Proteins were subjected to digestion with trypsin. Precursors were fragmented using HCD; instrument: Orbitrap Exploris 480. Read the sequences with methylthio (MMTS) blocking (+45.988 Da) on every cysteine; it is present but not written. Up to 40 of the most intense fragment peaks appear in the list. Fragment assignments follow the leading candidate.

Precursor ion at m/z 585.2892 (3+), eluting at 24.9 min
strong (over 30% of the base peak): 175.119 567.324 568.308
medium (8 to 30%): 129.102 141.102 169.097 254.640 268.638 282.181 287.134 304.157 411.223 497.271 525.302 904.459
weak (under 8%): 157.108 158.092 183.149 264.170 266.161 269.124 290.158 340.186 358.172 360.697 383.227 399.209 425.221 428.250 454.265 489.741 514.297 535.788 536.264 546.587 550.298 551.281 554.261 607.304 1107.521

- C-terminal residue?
  V (valine).

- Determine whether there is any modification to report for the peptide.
  None.

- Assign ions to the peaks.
  - 399.209: b3 +RNQ
- 536.264: b4 +H
- 268.638: b4^2+
- 607.304: b5 +A
- 304.157: b5^2+
- 360.697: b6^2+ +L
- 425.221: b7^2+ +E
- 489.741: b8^2+ +E
- 1107.521: b9 +E
- 554.261: b9^2+

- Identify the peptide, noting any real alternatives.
  RNQHALEEEKGTENV
Certainty: strong, 90%

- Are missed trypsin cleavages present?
  2 missed, following R1 and K10.